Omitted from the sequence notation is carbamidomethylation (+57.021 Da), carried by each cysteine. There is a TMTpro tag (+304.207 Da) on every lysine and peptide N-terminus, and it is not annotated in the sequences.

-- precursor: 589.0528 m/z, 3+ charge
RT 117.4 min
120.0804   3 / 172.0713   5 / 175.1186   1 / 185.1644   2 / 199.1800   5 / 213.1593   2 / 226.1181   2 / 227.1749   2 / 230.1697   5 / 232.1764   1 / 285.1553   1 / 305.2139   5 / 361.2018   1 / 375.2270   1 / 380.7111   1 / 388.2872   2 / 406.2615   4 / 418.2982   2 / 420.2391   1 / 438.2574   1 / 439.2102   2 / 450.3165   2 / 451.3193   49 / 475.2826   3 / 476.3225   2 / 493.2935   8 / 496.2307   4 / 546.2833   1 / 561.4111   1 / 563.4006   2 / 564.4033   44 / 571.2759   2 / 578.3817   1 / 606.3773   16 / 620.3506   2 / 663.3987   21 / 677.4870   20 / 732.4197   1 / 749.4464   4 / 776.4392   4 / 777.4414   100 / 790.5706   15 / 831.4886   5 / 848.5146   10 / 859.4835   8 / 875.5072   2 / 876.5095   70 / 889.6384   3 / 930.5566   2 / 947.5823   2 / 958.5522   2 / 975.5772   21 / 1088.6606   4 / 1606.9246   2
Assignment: TSLGNVVLLLK - near certain, 99%
Mods: only the fixed ones
Chemical formula: C69[13C]14H147N15[15N]4O21
Monoisotopic mass: 1764.1370 Da
Mass error: -0.2 ppm
Intensity explained: 88%
Order taken from the database: none
Fragment matches: {"y1": 451.3193, "y2": 564.4033, "y3": 677.4870, "y4": 790.5706, "y5": 889.6384, "b1": 406.2615, "b2": 493.2935, "b3": 606.3773, "b4": 663.3987, "b5": 777.4414, "b6": 876.5095, "b7": 975.5772, "b8": 1088.6606, "b2-H2O": 475.2826, "b6-NH3": 859.4835, "b7-NH3": 958.5522, "a3": 578.3817, "a5": 749.4464, "a6": 848.5146, "a7": 947.5823, "internal-GN": 172.0713, "internal-VL-CO": 185.1644, "internal-LL-CO": 199.1800, "internal-VL": 213.1593, "internal-LL": 227.1749, "internal-LGN": 285.1553, "tag ion": 305.2139}

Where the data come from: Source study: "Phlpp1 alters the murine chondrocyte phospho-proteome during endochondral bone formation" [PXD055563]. Biological source: Mus musculus. Experimental condition: material: chondrocytes; extract: total protein (unenriched); fraction: 01. Protease: trypsin. What were the spectra measured on? Orbitrap Fusion Lumos.